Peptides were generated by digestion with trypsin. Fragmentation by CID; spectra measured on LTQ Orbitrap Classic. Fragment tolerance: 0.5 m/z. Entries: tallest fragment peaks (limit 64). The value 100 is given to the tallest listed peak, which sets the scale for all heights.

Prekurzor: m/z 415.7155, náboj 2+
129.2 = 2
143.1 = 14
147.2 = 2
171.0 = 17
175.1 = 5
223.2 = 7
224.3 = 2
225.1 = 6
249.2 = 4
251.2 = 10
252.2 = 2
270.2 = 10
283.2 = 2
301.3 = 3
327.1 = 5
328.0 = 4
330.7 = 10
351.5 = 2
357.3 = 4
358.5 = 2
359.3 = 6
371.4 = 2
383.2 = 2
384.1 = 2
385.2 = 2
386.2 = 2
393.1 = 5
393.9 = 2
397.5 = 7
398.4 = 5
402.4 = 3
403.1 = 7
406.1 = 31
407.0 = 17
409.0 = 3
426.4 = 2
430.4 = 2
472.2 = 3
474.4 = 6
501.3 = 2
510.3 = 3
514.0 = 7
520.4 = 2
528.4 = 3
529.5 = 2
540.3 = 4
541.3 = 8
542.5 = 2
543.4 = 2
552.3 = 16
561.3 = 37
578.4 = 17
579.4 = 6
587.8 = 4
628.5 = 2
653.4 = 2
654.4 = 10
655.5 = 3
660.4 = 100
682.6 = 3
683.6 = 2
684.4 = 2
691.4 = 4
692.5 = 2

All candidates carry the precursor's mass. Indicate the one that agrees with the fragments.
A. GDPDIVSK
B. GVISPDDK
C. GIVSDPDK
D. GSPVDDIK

C fits best.

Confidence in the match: very strong
What each peak is: a2 143.1, y1 147.2, b2 171.0, b3 270.2, y6^2+ 330.7, b4 357.3, y3 359.3, b5 472.2, y4 474.4, y5 561.3, y6 660.4, b7 684.4